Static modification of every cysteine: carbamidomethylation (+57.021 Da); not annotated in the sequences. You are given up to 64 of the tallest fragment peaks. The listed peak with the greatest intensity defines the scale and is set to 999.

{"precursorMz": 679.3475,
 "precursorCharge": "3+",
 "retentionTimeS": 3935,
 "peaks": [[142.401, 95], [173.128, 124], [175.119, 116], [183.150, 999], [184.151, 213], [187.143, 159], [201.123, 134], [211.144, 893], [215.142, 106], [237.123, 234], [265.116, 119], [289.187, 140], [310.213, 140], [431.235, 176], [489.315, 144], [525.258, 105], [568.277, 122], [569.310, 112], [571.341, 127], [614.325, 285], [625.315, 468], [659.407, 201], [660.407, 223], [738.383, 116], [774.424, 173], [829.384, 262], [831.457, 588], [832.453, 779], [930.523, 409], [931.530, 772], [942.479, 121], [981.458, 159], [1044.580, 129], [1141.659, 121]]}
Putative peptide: TYLHNAEIIENIGHAANR
Confidence in the match: probable
Modifications: none; Formula: C88H138N28O28; Precursor error: -1.4 ppm; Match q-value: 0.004; Source protein: Dihydrolipoyl dehydrogenase (lpdA, A0A0H2ZLP5); Position in protein: 153-170; Species: Streptococcus pneumoniae
Fragment annotation:
| m/z | ion |
|---|---|
| 625.315 | y6 |
| 829.384 | b7 |
| 237.123 | a2 |
| 431.235 | y4 |
| 265.116 | b2 |
| 175.119 | y1 |

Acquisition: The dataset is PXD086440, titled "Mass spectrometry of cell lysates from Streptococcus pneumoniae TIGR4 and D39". The study covers Streptococcus pneumoniae TIGR4 and Streptococcus pneumoniae D39. Conditions of this sample: strain: TIGR4; genotype: wild type; material: cell lysate; extract: size-exclusion fractions 4-5, >10 kDa, SDS-PAGE band. The sample was digested using trypsin. Acquired on Q Exactive HF.